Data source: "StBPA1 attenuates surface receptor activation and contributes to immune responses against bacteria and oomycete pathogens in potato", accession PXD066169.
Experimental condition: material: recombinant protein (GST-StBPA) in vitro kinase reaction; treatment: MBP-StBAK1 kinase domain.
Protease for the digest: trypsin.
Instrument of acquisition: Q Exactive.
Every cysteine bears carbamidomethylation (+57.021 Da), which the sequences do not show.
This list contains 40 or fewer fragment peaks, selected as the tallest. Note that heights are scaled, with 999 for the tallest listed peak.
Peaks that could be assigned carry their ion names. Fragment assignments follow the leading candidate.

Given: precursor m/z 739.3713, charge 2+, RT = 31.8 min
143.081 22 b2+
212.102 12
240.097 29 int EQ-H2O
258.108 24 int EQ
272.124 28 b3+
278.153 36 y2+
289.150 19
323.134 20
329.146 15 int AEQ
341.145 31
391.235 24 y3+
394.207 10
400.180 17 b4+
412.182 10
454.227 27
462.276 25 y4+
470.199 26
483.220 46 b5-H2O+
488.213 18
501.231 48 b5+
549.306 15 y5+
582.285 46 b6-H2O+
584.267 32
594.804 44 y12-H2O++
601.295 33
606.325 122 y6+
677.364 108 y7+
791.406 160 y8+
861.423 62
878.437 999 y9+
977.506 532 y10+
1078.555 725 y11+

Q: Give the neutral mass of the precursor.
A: 1476.728 Da, calculated as (m/z − 1.00728) × 2.

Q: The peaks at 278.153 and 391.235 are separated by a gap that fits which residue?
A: The separation is 113.082, consistent with leucine or isoleucine (L/I) at residue mass 113.084.

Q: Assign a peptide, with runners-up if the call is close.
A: AAEQTVSNAGSAIMK
Estimated probability: 99%